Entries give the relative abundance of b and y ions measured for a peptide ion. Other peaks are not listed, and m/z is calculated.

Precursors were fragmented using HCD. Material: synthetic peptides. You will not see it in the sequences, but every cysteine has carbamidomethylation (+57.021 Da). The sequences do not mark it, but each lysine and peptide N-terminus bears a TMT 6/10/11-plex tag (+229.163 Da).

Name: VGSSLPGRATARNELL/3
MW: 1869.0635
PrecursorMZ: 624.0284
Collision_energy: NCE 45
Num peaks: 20
132.102 10 y1
245.186 5 y2
329.239 28 b1
386.260 18 b2
473.292 46 b3
488.271 2 y4
492.295 8 b8++
560.324 100 b4
578.338 5 b10++
599.339 7 y11++
613.856 7 b11++
655.881 2 y12++
673.408 31 b5
691.907 1 b12++
742.913 1 y14++
771.423 5 y15++
816.457 6 y7
827.482 3 b7
887.495 11 y8
1197.670 2 y11

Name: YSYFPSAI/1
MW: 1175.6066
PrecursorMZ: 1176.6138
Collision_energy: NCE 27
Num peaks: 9
387.224 10 y4
393.234 12 b1
480.266 14 b2
534.292 5 y5
643.329 41 b3
790.397 100 b4
887.450 3 b5
974.482 9 b6
1045.519 13 b7

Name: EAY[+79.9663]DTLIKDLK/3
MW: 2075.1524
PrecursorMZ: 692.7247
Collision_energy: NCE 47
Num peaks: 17
359.213 91 b1
376.276 70 y1
430.250 46 b2
481.326 11 y4++
489.360 100 y2
537.868 9 y5++
594.410 5 y6++
604.387 35 y3
644.934 9 y7++
673.280 14 b3
702.447 2 y8++
788.307 42 b4
794.407 6 b9++
889.354 14 b5
1002.438 9 b6
1074.729 2 y5
1115.522 4 b7

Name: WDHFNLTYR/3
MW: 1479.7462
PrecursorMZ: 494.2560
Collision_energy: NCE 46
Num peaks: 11
175.119 21 y1
334.671 7 b3++
338.182 6 y2
416.250 13 b1
439.230 8 y3
465.227 1 b5++
531.276 100 b2
552.314 8 y4
666.357 14 y5
668.335 14 b3
813.425 6 y6

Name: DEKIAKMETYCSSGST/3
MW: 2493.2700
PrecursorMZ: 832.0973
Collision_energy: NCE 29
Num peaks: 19
120.066 42 y1
207.098 55 y2
345.197 70 b1
351.151 9 y4
416.252 21 b3++
438.183 9 y5
472.794 39 b4++
474.240 21 b2
508.313 18 b5++
598.214 12 y6
752.462 36 b7++
816.984 100 b8++
867.507 82 b9++
949.039 58 b10++
1029.054 61 b11++
1072.570 30 b12++
1075.547 30 y15++
1116.086 36 b13++
1144.597 42 b14++

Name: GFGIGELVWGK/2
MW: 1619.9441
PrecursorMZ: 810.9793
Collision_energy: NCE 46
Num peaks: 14
287.192 53 b1
376.276 22 y1
433.297 43 y2
434.260 37 b2
491.282 76 b3
604.366 29 b4
619.377 36 y3
661.387 36 b5
718.445 8 y4
790.430 100 b6
831.529 3 y5
903.514 28 b7
1002.582 7 b8
1017.593 3 y7

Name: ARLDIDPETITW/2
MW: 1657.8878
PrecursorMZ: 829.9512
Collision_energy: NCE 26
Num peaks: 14
205.097 6 y1
306.145 29 y2
457.269 41 b6++
570.317 12 b8++
620.840 29 b9++
677.382 65 b10++
685.419 12 b4
727.906 100 b11++
746.372 53 y6
798.503 6 b5
913.530 100 b6
1139.626 6 b8
1240.673 12 b9
1353.758 24 b10